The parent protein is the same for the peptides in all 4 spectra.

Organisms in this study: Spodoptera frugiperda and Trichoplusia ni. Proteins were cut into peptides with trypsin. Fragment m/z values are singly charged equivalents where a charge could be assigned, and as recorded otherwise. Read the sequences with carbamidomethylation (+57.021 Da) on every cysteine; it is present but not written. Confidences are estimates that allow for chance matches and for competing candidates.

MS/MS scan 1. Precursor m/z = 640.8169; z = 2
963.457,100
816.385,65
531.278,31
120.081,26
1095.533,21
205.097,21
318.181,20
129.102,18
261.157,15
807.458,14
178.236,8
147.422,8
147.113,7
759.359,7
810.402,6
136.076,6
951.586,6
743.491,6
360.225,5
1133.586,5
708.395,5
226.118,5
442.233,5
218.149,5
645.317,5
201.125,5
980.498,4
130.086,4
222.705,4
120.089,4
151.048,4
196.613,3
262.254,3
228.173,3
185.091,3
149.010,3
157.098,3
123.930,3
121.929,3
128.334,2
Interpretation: FGIFGNNPSEAK 99%
Fragment assignments:
147.113 → y1
218.149 → y2
531.278 → y5
645.317 → y6
759.359 → y7
816.385 → y8
963.457 → y9
205.097 → b2
318.181 → b3
129.102 → y1-H2O
130.086 → y1-NH3
201.125 → y2-NH3
157.098 → int PS-CO
185.091 → int PS
261.157 → int IF
120.081 → Imm-F

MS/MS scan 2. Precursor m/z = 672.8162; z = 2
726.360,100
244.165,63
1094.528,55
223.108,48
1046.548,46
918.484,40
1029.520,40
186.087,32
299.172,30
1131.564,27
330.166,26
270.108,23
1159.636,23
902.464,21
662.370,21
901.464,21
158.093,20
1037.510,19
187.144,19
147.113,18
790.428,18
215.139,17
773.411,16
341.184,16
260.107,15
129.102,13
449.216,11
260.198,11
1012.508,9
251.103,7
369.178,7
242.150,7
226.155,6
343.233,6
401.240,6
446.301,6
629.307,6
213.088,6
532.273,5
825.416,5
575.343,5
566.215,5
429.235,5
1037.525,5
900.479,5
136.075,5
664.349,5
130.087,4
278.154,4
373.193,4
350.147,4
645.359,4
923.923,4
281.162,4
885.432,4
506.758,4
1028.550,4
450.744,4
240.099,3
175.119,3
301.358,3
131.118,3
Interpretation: SYGPDVPHDVMK 99%
Fragment assignments:
147.113 → y1
278.154 → y2
629.307 → y5
726.360 → y6
1037.510 → y9
1094.528 → y10
251.103 → b2
129.102 → y1-H2O
130.087 → y1-NH3
223.108 → a2
270.108 → int GPD
350.147 → int PHD
369.178 → int GPDV
449.216 → int DVPH
136.075 → Imm-Y

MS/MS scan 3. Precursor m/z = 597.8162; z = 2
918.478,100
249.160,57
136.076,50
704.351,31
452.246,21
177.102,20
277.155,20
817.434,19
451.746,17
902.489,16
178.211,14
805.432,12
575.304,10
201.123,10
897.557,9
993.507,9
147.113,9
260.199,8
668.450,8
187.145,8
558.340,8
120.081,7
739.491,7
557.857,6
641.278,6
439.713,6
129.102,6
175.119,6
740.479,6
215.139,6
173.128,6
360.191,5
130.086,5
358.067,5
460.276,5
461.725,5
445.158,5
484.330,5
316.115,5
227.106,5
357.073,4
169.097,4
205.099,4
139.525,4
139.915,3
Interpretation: YLTIEDAEIK 99%
Fragment assignments:
147.113 → y1
260.199 → y2
460.276 → y4
575.304 → y5
704.351 → y6
817.434 → y7
918.478 → y8
277.155 → b2
129.102 → y1-H2O
130.086 → y1-NH3
360.191 → b3-H2O
249.160 → a2
187.145 → int LT-CO
215.139 → int LT
316.115 → int EDA
445.158 → int EDAE
136.076 → Imm-Y

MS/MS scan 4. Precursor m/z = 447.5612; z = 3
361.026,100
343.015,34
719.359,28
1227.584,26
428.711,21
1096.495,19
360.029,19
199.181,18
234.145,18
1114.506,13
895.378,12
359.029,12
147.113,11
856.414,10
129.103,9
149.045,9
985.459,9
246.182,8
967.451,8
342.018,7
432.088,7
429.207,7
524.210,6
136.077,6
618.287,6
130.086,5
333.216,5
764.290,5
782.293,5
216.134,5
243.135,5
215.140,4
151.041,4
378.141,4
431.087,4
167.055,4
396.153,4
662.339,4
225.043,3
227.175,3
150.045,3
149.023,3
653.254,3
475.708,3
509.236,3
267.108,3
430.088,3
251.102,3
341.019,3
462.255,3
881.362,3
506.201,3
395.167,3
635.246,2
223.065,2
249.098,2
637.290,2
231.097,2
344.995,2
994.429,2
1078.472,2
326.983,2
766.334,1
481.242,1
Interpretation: LLEEHGAEEVSK 99%
Fragment assignments:
147.113 → y1
234.145 → y2
333.216 → y3
462.255 → y4
662.339 → y6
719.359 → y7
856.414 → y8
428.711 → y8^2+
985.459 → y9
1114.506 → y10
1227.584 → y11
227.175 → b2
129.103 → y1-H2O
130.086 → y1-NH3
216.134 → y2-H2O
967.451 → y9-H2O
1096.495 → y10-H2O
199.181 → a2
378.141 → int EEH-H2O
395.167 → int EHGA
396.153 → int EEH
509.236 → int LEEH

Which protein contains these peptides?
von Willebrand factor A domain-containing protein 8 (LOC113501696, A0A7E5WDE9, Trichoplusia ni).

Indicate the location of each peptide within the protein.
YLTIEDAEIK (61-70), LLEEHGAEEVSK (202-213), FGIFGNNPSEAK (689-700), SYGPDVPHDVMK (924-935).

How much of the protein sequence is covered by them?
3% of the sequence (46 out of 1395 residues).